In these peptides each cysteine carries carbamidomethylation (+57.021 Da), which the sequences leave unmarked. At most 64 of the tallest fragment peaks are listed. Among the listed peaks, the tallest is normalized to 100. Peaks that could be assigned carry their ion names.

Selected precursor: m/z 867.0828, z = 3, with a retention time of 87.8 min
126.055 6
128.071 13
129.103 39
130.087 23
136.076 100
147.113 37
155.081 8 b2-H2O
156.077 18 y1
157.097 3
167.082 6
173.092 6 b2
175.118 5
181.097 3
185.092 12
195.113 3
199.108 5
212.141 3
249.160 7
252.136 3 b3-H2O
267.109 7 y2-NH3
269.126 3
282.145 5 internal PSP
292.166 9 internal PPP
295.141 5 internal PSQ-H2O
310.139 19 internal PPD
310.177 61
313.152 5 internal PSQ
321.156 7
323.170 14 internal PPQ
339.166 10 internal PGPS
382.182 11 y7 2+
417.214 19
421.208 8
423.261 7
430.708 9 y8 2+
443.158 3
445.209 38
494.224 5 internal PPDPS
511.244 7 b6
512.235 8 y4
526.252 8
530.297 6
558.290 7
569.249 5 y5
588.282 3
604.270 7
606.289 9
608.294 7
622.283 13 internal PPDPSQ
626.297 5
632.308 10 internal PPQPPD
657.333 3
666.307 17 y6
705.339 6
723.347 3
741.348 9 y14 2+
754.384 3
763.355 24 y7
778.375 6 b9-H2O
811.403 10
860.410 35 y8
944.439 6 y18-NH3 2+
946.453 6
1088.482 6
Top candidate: ATPGPSPSTPPQPPDPSQPPPGPMQH (0.90)
Mods: none; Chemical formula: C114H171N31O37S; Calculated monoisotopic mass: 2598.2173 Da; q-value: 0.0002; Source protein: E3 ubiquitin-protein ligase PPP1R11 (A0ABI7XMY9); Observed mass: 2598.227 Da; Order taken from the database: A1-T2, P3-S6, P7-Q12, P13-Q18, P23-Q25

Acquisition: This one is from Felis catus. Tissue homogenized in 8 M urea, reduced (TCEP), alkylated (iodoacetamide), trypsin digested, C18 cleaned; nanoLC DDA on Q Exactive HF, mostly 4 h gradients, three replicate runs per tissue. The sample: material: brain tissue; health: healthy. For digestion, trypsin was used. The fragmentation method was HCD, and the measurements were made on Q Exactive HF.